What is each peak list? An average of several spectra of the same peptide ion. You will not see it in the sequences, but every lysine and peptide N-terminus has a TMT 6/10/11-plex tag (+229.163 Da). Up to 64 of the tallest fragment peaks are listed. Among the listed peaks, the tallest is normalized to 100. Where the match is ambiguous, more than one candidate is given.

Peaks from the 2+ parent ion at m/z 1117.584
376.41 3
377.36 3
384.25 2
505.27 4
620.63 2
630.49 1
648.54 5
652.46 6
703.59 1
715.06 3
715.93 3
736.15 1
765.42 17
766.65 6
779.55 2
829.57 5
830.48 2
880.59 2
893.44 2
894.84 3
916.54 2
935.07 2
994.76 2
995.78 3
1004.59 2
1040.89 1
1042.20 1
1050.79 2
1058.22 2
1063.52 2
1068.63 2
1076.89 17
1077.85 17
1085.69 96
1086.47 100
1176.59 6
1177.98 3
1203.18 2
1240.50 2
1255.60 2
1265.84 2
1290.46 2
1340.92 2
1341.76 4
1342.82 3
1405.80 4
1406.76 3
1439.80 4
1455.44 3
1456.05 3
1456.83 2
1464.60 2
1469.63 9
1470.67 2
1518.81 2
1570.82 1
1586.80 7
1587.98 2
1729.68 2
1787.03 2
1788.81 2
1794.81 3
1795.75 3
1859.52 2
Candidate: AM[Oxidation]SIMNSFINDIFEK
Probability: 0.90
PTMs: oxidation on M2; Monoisotopic mass: 2233.1529 Da; Share of listed intensity explained: 17%; Order not shown by the fragments: A1-M2, S3-I4, S7-I9
Fragment ions: y1 at 376.41; y2 at 505.27; b4 at 648.54; y3 at 652.46; y4 at 765.42; b5 at 779.55; y5 at 880.59; b9 at 1240.50; y9 at 1341.76; y9 13C at 1342.82; b11 at 1469.63; b11 13C at 1470.67; y11 at 1586.80; y11 13C at 1587.98; y13 at 1787.03

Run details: The sample comes from Zea mays. Note that fragmentation was by CID. Low-resolution MS/MS; allow 0.5 m/z on fragment masses.